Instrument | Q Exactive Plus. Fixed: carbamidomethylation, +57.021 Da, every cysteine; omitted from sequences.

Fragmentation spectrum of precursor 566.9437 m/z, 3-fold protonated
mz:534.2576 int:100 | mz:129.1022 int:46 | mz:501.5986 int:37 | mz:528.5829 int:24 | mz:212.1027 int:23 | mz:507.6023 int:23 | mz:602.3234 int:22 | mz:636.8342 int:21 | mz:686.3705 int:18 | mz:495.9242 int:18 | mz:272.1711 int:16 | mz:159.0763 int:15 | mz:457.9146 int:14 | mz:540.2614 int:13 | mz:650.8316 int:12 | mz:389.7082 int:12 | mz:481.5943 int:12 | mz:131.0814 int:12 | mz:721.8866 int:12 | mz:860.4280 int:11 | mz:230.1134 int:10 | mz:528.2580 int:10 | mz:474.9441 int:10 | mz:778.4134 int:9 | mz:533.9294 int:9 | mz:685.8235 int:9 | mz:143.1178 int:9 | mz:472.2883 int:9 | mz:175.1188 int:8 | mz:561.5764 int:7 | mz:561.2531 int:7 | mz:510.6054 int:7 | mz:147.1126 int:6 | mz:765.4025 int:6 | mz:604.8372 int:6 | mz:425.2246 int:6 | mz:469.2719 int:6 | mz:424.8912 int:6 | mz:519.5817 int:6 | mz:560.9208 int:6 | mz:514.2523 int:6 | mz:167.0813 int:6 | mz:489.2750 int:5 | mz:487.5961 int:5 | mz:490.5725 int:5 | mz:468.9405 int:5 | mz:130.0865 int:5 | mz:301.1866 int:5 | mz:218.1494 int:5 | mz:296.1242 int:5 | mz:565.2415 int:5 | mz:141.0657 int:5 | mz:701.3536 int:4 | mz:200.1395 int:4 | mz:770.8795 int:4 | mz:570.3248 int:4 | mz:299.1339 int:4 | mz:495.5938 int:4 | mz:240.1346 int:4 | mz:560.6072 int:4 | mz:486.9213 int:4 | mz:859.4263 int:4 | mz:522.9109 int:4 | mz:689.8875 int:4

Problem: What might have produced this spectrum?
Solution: ASAVS[Phospho]PEKAPM[Oxidation]TSKAK
Confidence: secure

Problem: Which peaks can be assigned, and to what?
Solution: 129.1022 = y1-H2O; 130.0865 = y1-NH3; 131.0814 = a2; 141.0657 = b2-H2O; 147.1126 = y1; 159.0763 = b2; 200.1395 = y2-H2O; 212.1027 = b3-H2O; 218.1494 = y2; 230.1134 = b3; 389.7082 = y7^2; 425.2246 = y8^2; 489.2750 = y9^2; 490.5725 = y13^3; 514.2523 = y14^3; 534.2576 = b11-H3PO4^2; 570.3248 = y11-CH4SO^2; 602.3234 = y11^2; 636.8342 = y12-H3PO4^2; 685.8235 = y12^2; 686.3705 = y13-H3PO4^2; 721.8866 = y14-H3PO4^2; 765.4025 = y15-H3PO4^2; 770.8795 = y14^2; 778.4134 = y7